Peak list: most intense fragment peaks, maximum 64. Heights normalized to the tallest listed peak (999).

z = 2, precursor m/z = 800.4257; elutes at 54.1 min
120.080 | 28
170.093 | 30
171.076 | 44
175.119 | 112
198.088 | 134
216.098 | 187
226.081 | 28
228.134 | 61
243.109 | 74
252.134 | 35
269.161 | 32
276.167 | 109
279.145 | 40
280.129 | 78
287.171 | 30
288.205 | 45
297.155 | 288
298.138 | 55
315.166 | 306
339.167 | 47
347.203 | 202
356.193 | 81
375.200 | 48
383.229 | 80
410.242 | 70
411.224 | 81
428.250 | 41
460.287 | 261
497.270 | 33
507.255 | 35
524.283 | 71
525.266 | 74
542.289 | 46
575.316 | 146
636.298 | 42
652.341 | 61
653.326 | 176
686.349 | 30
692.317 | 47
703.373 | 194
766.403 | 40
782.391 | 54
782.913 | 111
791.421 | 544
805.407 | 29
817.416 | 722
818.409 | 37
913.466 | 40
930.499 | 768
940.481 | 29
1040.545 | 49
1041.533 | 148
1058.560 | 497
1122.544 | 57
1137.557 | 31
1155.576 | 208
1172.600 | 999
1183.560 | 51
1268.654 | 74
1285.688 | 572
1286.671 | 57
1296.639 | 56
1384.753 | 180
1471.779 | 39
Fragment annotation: 175.119 = y1 +R, 276.167 = y2 +T, 347.203 = y3 +A, 460.287 = y4 +L, 575.316 = y5 +D, 703.373 = y6 +Q, 817.416 = y7 +N, 930.499 = y8 +L, 1058.560 = y9 +Q, 1172.600 = y10 +N, 1285.688 = y11 +L, 1384.753 = y12 +V, 1471.779 = y13 +S, 216.098 = b2 +QS, 315.166 = b3 +V, 428.250 = b4 +L, 542.289 = b5 +N, 686.349 = y6-NH3, 913.466 = y8-NH3, 1040.545 = y9-H2O, 1041.533 = y9-NH3, 1155.576 = y10-NH3, 1268.654 = y11-NH3, 198.088 = b2-H2O, 297.155 = b3-H2O, 298.138 = b3-NH3, 410.242 = b4-H2O, 411.224 = b4-NH3, 524.283 = b5-H2O, 525.266 = b5-NH3, 652.341 = b6-H2O, 653.326 = b6-NH3, 766.403 = b7-NH3, 1122.544 = b10-H2O, 287.171 = a3, 791.421 = prec-H2O++, 228.134 = internal LN, 243.109 = internal NQ, 356.193 = internal LNQ
Possible sequences:
- QSVLNQLNQDLATR - 99%
Elemental formula: C66H114N22O24
Theoretical neutral mass: 1598.8376 Da
Mass error: -0.5 ppm
Share of listed intensity explained: 87%
From protein: tRNA-binding domain-containing protein (SMACR_01042, A0A8S8ZTN3)
Position in protein: 34-47

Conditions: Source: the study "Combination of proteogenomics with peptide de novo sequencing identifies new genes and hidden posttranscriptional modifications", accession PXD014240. The sample derives from Sordaria macrospora. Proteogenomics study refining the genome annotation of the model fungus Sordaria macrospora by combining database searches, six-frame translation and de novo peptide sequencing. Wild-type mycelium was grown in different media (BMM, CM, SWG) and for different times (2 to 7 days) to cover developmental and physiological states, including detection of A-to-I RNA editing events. The sample: strain: R19027 (wild type); genotype: wild type; genome: PRJNA391581; material: mycelium; time: 7 days; medium: BMM liquid medium; method: trypsin digestion, pH 8. The digestion used trypsin.